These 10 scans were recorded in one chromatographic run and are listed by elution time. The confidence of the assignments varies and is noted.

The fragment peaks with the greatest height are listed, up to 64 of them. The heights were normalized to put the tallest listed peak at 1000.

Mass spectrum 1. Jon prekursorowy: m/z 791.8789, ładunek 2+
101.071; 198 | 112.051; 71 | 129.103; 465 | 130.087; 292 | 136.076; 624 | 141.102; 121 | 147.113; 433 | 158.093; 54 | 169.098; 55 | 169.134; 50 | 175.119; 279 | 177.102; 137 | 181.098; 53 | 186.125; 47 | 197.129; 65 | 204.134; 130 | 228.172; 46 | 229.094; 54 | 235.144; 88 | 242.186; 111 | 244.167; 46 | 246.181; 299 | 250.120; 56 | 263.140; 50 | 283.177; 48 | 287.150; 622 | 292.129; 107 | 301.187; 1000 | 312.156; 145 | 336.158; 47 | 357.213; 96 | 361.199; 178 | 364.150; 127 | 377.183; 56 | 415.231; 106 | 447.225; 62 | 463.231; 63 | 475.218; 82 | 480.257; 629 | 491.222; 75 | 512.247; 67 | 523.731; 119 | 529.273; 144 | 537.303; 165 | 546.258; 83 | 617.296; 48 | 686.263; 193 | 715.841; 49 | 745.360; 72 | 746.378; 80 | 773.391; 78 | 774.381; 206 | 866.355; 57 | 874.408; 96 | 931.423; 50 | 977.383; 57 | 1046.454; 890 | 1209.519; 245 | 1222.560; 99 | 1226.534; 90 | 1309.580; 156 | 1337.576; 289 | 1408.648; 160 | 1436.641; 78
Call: (+57.02)-FRPGTEEGDYQVK
Match confidence: 50%
Fragment matches: 1046.454 [b9+], 136.076 [immonium Y], 129.103 [y1-H2O+], 147.113 [y1+], 246.181 [y2+], 130.087 [y1-NH3+], 1337.576 [b11+], 1209.519 [b10+], 101.071 [immonium Q], 361.199 [b2+], 537.303 [y4+], 1408.648 [a12+], 1309.580 [a11+], 177.102 [a1+], 523.731 [b9++], 1222.560 [y11+], 874.408 [b7+], 357.213 [y3-NH3+], 475.218 [y8-H2O++], 1436.641 [b12+], 745.360 [b6+], 931.423 [b8+], 228.172 [y2-H2O+]

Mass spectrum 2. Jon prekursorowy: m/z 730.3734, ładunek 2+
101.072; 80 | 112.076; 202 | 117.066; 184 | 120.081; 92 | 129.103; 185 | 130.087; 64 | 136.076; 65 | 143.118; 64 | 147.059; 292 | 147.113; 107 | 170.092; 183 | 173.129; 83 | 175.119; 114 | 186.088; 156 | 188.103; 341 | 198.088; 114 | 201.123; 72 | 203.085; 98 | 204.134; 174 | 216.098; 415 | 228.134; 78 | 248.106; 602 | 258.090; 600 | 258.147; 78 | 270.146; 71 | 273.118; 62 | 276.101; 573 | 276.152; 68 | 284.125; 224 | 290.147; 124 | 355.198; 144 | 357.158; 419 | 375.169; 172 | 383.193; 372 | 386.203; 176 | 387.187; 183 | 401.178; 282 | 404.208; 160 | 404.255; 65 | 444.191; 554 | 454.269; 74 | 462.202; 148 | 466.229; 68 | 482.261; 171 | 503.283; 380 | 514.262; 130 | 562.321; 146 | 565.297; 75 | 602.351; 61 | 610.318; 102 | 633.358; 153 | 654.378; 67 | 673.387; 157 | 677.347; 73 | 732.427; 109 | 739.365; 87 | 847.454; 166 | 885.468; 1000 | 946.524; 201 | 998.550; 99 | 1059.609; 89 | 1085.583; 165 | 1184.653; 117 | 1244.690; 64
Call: (+43.01)-MTVSIPDAVVQEK
Match confidence: 85%
Fragment matches: 885.468 [y8+], 248.106 [a2+], 258.090 [b2-H2O+], 276.101 [b2+], 444.191 [b4-H2O+], 357.158 [b3-H2O+], 503.283 [y4+], 383.193 [int(PDAV)], 147.059 [a1+], 284.125 [int(PDA)], 129.103 [y1-H2O+], 387.187 [y3-NH3+], 386.203 [y3-H2O+], 375.169 [b3+], 482.261 [int(PDAVV)], 1085.583 [y10+], 673.387 [y6+], 462.202 [b4+], 1184.653 [y11+], 147.113 [y1+], 610.318 [int(PDAVVQ)], 998.550 [y9+], 173.129 [int(TV-CO)], 101.072 [immonium Q], 258.147 [y2-H2O+], 228.134 [int(VQ)], 201.123 [int(TV)], 130.087 [y1-NH3+], 602.351 [y5+]

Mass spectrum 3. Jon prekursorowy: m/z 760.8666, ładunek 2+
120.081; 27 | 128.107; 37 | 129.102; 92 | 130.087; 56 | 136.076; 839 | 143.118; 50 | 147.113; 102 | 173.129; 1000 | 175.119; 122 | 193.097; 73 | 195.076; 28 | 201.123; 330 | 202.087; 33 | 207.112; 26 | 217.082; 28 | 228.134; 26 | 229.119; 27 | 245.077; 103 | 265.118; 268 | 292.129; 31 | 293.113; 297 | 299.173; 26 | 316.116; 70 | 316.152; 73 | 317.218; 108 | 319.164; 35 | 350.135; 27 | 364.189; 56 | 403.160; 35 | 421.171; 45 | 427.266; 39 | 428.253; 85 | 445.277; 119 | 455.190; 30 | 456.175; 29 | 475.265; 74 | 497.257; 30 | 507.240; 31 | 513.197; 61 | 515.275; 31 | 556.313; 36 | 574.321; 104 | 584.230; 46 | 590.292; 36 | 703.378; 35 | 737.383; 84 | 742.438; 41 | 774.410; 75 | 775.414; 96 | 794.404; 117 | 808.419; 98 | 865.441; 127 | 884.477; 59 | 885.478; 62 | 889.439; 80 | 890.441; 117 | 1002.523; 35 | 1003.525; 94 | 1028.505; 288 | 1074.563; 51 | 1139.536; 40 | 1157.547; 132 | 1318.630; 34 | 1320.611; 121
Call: no peptide assigned

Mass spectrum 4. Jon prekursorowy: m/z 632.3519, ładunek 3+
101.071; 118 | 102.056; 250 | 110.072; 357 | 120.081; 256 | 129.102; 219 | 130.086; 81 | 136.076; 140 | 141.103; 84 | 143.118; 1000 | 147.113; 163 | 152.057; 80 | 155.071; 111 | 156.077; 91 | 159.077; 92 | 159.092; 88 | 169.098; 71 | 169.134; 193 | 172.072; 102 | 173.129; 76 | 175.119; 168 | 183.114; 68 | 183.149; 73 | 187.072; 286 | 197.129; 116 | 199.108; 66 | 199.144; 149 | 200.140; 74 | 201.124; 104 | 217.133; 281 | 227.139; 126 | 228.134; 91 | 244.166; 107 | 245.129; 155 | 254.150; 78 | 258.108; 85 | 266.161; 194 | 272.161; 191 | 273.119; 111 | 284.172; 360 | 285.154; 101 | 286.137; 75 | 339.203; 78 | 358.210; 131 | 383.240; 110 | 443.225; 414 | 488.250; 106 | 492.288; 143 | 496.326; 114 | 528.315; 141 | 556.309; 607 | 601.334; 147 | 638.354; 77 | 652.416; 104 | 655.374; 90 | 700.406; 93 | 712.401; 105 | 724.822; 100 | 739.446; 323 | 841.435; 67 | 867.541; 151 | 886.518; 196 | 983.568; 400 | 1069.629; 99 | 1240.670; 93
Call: (+57.02)-LTGNIVGEAPFSGVLVHK
Match confidence: 75%
Fragment matches: 143.118 [a1+], 556.309 [b5+], 443.225 [b4+], 983.568 [y9+], 284.172 [y2+], 110.072 [immonium H], 739.446 [y7+], 187.072 [int(GE)], 217.133 [int(PF-CO)], 120.081 [immonium F], 102.056 [immonium E], 129.102 [y1-H2O+], 886.518 [y8+], 266.161 [y2-H2O+], 272.161 [b2+], 147.113 [y1+], 245.129 [int(PF)], 601.334 [int(PFSGVL)], 492.288 [y9++], 528.315 [a5+], 496.326 [y4+], 273.119 [int(TGN)], 383.240 [y3+], 244.166 [a2+], 488.250 [int(PFSGV)], 712.401 [b7+], 652.416 [y6+], 172.072 [int(GN)], 285.154 [int(GNI)], 1240.670 [y12+], 159.077 [int(TG)], 228.134 [int(NI)], 655.374 [b6+], 258.108 [int(GEA)], 141.103 [int(AP-CO)], 130.086 [y1-NH3+], 254.150 [b2-H2O+], 638.354 [b6-NH3+], 200.140 [int(NI-CO)], 169.098 [int(AP)], 841.435 [b8+]

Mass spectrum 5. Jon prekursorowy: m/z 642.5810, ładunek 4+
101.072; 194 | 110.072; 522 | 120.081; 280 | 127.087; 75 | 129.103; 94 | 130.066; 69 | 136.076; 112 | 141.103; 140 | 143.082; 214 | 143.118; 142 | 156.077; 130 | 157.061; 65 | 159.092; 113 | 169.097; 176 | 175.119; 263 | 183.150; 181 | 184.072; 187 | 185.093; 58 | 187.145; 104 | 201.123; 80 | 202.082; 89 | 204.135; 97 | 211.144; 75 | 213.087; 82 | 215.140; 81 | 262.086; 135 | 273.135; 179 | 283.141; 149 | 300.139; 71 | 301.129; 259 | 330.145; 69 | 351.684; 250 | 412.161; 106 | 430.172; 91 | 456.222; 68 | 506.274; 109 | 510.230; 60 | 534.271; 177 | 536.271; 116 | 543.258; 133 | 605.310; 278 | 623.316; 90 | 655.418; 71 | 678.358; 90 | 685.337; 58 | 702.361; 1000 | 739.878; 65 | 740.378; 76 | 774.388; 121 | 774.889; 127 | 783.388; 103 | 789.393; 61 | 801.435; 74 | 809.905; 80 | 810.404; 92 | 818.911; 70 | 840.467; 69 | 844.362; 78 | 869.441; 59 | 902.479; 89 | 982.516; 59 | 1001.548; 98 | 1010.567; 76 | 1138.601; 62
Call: HYEIVFLVHPDQSAQVPAMVER isolated at M+2
Match confidence: 99%
Fragment matches: 702.361 [y6+], 110.072 [immonium H], 120.081 [immonium F], 605.310 [y5+], 175.119 [y1+], 301.129 [b2+], 351.684 [y6++], 101.072 [immonium Q], 273.135 [a2+], 534.271 [y4+], 169.097 [int(PA)], 141.103 [int(PA-CO)], 543.258 [b4+], 774.889 [b13-H2O++ iso1], 774.388 [b13-H2O++], 136.076 [immonium Y], 412.161 [b3-H2O+], 783.388 [b13++], 1001.548 [b8+], 810.404 [b14-NH3++], 430.172 [b3+], 902.479 [b7+], 213.087 [int(PD)], 809.905 [b14-H2O++], 740.378 [b12++ iso1], 801.435 [y7+], 300.139 [int(PAM)], 818.911 [b14++], 739.878 [b12++], 1138.601 [b9+], 789.393 [b6+], 982.516 [y9-H2O+], 185.093 [int(PD-CO)], 685.337 [y6-NH3+]

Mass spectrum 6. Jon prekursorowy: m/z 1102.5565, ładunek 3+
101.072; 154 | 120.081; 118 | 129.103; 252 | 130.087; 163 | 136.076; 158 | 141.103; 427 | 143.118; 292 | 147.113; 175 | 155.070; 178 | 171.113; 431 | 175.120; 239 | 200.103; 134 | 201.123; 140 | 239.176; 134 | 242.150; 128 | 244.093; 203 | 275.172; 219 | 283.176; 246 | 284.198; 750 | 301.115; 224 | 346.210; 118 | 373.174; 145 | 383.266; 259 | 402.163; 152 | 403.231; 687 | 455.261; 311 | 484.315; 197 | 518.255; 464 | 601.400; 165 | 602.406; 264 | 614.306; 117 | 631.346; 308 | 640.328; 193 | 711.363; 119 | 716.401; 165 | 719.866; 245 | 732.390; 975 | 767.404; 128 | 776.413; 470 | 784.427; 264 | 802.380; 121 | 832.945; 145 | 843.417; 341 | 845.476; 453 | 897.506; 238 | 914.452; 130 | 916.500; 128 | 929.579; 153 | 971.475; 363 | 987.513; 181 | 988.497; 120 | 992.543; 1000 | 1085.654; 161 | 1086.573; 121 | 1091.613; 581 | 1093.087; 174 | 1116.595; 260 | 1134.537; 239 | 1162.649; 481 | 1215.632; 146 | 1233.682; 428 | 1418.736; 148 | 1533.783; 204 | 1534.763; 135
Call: AVIVTGDQITDASSGLDQDGQAAVFITLDGAGAK isolated at M+1
Match confidence: 98%
Fragment matches: 992.543 [y10+], 732.390 [y8+], 284.198 [b3+], 403.231 [y5+], 1091.613 [y11+], 1162.649 [y12+], 518.255 [y6+], 845.476 [y9+], 171.113 [b2+], 1233.682 [y13+], 631.346 [y7+], 143.118 [a2+], 784.427 [b8+], 383.266 [b4+], 129.103 [y1-H2O+], 897.506 [b9+], 301.115 [int(GDQ)], 275.172 [y3+], 1533.783 [y16+], 244.093 [int(DQ)], 484.315 [b5+], 147.113 [y1+], 130.087 [y1-NH3+], 101.072 [immonium Q], 402.163 [int(TGDQ)], 373.174 [int(VTGD)], 201.123 [y2-NH3+], 200.103 [int(QA)], 242.150 [int(QI)], 767.404 [y16++], 120.081 [immonium F], 346.210 [y4+]

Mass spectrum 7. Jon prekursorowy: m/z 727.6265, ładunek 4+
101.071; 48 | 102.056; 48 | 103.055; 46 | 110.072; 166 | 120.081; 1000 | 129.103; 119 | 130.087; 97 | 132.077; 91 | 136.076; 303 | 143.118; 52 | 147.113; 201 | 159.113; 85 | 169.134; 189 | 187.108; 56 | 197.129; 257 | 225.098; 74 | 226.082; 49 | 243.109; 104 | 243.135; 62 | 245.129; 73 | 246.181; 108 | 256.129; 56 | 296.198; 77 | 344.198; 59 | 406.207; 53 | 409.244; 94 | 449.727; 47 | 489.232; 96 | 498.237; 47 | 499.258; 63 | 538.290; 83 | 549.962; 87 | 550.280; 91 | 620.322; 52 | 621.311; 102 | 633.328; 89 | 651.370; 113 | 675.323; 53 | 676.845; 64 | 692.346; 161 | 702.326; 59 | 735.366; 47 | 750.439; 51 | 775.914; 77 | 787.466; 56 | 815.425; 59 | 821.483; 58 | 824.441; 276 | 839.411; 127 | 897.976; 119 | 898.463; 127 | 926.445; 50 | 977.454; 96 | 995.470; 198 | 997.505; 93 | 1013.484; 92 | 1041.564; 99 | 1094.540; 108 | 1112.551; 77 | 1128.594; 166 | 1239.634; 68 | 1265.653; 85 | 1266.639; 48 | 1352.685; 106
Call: NQGLHAAFSSVFPVVSHSGYAVLEYVK isolated at M+1
Match confidence: 99%
Fragment matches: 120.081 [immonium F], 136.076 [immonium Y], 824.441 [y15++], 197.129 [int(PV)], 147.113 [y1+], 995.470 [b10-H2O+], 169.134 [int(PV-CO)], 110.072 [immonium H], 1128.594 [y10+], 692.346 [b7+], 839.411 [b8+], 129.103 [y1-H2O+], 897.976 [y16++], 651.370 [y5+], 246.181 [y2+], 1094.540 [b11-H2O+], 1352.685 [y12+], 243.109 [b2+], 621.311 [b6+], 1041.564 [y9+], 130.087 [y1-NH3+], 409.244 [y3+], 1013.484 [b10+], 633.328 [y11++], 549.962 [y15+++], 1265.653 [y11+], 159.113 [int(SV-CO)], 538.290 [y4+], 775.914 [y14++], 296.198 [int(PVV)], 1112.551 [b11+], 225.098 [b2-H2O+], 245.129 [int(FP)], 676.845 [y12++], 243.135 [int(LE)], 344.198 [int(VFP)], 821.483 [y7+], 187.108 [int(SV)], 675.323 [b7-NH3+], 750.439 [y6+], 926.445 [b9+], 226.082 [b2-NH3+], 101.071 [immonium Q], 102.056 [immonium E], 498.237 [b10-H2O++]

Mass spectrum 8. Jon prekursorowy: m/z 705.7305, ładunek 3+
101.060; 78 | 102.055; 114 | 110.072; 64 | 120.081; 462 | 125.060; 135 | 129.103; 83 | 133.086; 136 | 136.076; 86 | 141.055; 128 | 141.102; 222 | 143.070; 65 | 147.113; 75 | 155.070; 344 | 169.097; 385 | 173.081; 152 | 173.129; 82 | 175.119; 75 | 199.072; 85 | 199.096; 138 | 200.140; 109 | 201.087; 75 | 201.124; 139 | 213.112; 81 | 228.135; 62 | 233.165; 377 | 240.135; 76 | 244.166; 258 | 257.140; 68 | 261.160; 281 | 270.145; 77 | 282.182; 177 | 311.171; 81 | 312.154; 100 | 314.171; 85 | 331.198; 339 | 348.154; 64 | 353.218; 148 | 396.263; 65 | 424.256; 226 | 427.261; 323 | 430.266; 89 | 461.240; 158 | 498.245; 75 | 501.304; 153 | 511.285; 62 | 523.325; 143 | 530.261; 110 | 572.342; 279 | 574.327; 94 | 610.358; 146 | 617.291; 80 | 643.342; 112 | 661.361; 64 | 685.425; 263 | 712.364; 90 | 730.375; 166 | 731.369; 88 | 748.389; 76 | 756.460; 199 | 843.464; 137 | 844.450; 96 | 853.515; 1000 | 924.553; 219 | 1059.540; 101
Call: LFAELSSIESLAPAIAAVSPK isolated at M+1
Match confidence: 99%
Fragment matches: 853.515 [y9+], 120.081 [immonium F], 169.097 [int(AP)], 233.165 [a2+], 331.198 [y3+], 427.261 [y9++], 261.160 [b2+], 572.342 [y6+], 685.425 [y7+], 244.166 [y2+], 424.256 [int(PAIAA)], 141.102 [int(AP-CO)], 924.553 [y10+], 756.460 [y8+], 282.182 [int(LAP)], 730.375 [b7-H2O+], 461.240 [b4+], 501.304 [y5+], 353.218 [int(LAPA)], 523.325 [int(PAIAAV)], 201.124 [int(LS)], 843.464 [b8-H2O+], 102.055 [immonium E], 643.342 [b6-H2O+], 1059.540 [b10-H2O+], 574.327 [b5+], 430.266 [y4+], 314.171 [y3-NH3+], 129.103 [y1-H2O+], 173.129 [int(LS-CO)], 240.135 [int(APA)], 748.389 [b7+], 147.113 [y1+], 201.087 [int(AE)], 661.361 [b6+], 348.154 [int(FAE)]

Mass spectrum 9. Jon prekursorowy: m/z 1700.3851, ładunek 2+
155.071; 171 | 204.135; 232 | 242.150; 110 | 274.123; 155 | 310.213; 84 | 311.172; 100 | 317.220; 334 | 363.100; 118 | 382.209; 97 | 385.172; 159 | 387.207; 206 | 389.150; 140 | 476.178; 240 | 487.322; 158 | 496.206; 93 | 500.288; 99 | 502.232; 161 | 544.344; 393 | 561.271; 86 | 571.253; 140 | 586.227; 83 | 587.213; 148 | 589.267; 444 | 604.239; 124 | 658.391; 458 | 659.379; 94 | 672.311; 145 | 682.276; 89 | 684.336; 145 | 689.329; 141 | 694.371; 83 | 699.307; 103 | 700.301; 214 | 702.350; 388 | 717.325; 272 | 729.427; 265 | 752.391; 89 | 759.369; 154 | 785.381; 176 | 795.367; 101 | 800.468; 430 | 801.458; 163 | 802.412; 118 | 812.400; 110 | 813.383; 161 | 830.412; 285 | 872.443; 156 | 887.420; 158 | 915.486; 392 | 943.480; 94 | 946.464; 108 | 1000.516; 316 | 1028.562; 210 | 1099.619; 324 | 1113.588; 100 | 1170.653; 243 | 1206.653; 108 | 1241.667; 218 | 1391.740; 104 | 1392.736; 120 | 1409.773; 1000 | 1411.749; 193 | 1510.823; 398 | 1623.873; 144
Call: LQSDC(+57.02)LLLGIYENQQLTPAAAALDAANGGLIGK isolated at M+1
Match confidence: 95%
Fragment matches: 1409.773 [y16+], 658.391 [y7+], 800.468 [y9+], 1510.823 [y17+], 544.344 [y6+], 915.486 [y10+], 317.220 [y3+], 1099.619 [y12+], 1000.516 [b9+], 830.412 [b7+], 717.325 [b6+], 729.427 [y8+], 1170.653 [y13+], 476.178 [int(SDC(+57.02)L)], 204.135 [y2+], 1241.667 [y14+], 700.301 [b6-NH3+], 1028.562 [y11+], 387.207 [int(C(+57.02)LL)], 502.232 [int(DC(+57.02)LL)], 813.383 [b7-NH3+], 487.322 [y5+], 274.123 [int(C(+57.02)L)], 587.213 [b5-NH3+], 689.329 [a6+], 389.150 [int(DC(+57.02)L)], 604.239 [b5+], 1392.736 [y16-NH3+], 802.412 [a7+], 363.100 [int(SDC(+57.02))], 812.400 [b7-H2O+], 242.150 [b2+], 1391.740 [y16-H2O+], 699.307 [b6-H2O+], 311.172 [b3-H2O+], 1113.588 [b10+], 500.288 [int(C(+57.02)LLL)], 382.209 [int(PAAAA)], 943.480 [b8+], 586.227 [b5-H2O+]

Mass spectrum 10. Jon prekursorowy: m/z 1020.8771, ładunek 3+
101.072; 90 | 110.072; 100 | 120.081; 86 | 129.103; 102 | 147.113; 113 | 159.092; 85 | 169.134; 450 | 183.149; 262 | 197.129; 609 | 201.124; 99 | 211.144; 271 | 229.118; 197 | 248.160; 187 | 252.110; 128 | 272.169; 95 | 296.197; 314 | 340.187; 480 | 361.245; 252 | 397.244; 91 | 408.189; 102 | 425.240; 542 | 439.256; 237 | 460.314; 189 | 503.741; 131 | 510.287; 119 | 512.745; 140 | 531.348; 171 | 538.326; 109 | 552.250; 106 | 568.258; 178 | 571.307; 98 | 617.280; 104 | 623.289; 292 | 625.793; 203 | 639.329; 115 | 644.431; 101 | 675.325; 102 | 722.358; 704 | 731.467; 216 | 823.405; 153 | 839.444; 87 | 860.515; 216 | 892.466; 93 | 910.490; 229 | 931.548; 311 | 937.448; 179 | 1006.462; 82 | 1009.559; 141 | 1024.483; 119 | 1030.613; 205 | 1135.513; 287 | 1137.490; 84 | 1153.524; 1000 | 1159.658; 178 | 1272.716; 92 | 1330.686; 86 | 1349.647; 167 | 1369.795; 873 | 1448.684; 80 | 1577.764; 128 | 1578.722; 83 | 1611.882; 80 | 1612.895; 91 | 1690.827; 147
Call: HNATQAVTNSEPVVELPLEVAESLAVLTK isolated at M+1
Match confidence: 99%
Fragment matches: 1153.524 [b11+], 1369.795 [y13+], 722.358 [b7+], 197.129 [int(PV)], 425.240 [int(EPVV)], 340.187 [int(ELP)], 169.134 [int(PV-CO)], 296.197 [int(PVV)], 931.548 [y9+], 623.289 [b6+], 1135.513 [b11-H2O+], 211.144 [int(LP)], 183.149 [int(LP-CO)], 361.245 [y3+], 439.256 [int(VELP)], 731.467 [y7+], 860.515 [y8+], 1030.613 [y10+], 625.793 [b12++], 229.118 [int(VE)], 460.314 [y4+], 248.160 [y2+], 937.448 [b9+], 568.258 [b11-H2O++], 1159.658 [y11+], 531.348 [y5+], 1349.647 [b13+], 823.405 [b8+], 1690.827 [b16+], 512.745 [b10++], 503.741 [b10-H2O++], 252.110 [b2+], 1577.764 [b15+], 1024.483 [b10+], 147.113 [y1+], 538.326 [int(PVVEL)], 552.250 [b5+], 617.280 [b12-NH3++], 129.103 [y1-H2O+], 675.325 [b13++], 644.431 [y6+], 110.072 [immonium H], 201.124 [int(VT)], 101.072 [immonium Q], 1006.462 [b10-H2O+]

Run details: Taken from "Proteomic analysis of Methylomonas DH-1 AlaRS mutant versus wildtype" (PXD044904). The sample was taken from Methylomonas sp. Cleavage enzyme: trypsin. For these measurements the instrument was Q Exactive Plus and fragmentation was done by HCD.